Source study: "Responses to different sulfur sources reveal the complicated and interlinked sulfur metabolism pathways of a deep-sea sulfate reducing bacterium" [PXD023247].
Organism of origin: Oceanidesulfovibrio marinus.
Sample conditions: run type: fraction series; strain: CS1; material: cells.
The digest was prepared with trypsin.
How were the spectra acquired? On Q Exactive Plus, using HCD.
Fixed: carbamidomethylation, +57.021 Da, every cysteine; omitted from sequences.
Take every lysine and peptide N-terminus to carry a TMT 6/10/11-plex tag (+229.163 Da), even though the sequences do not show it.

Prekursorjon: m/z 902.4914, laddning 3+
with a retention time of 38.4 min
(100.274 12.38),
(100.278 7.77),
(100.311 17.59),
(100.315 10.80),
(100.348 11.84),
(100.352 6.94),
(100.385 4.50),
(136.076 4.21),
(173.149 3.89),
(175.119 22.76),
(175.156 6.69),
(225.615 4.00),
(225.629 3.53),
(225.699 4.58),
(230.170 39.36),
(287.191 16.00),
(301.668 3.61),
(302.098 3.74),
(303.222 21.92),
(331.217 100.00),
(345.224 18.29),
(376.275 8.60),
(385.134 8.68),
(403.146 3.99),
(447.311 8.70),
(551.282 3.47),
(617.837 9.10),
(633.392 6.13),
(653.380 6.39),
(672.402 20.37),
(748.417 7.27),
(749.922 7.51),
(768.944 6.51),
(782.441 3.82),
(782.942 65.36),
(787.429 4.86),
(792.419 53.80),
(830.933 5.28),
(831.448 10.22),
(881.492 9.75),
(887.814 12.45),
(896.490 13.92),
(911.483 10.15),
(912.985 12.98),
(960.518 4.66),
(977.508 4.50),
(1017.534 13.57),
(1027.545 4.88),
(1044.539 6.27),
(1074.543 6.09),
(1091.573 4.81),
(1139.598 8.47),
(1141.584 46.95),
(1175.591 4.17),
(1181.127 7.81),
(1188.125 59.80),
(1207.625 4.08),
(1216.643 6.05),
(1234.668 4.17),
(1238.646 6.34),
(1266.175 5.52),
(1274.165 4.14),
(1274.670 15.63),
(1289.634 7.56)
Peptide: TPPQVEYYKPGAEDVVEAVR (prob. 0.99)
Mods: only the fixed ones
Calculated monoisotopic mass: 2704.4478 Da
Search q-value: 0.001
Neutral mass: 2704.452 Da
Peptide ends: one end was not made by the enzyme
Stretches of unproven order: P3-Q4, P10-E13, V15-E17
Interpreted peaks: 175.119 y_1; 345.224 y_3; 672.402 y_6; 787.429 y_7; 1141.584 y_11; 749.922 y_12^2+; 831.448 y_13^2+; 912.985 y_14^2+; 977.508 y_15^2+; 1139.598 y_18^2+; 1188.125 y_19^2+; 792.419 y_19^3+; 331.217 b_1; 653.380 b_4; 881.492 b_6; 1207.625 b_8; 782.942 b_9^2+; 1017.534 b_14^2+; 1181.127 b_17^2+; 1216.643 b_18^2+; 1266.175 b_19^2+; 303.222 a_1; 896.490 prec-18^3+; 551.282 internal PPQVE; 136.076 Imm-Y; 230.170 cleaved tag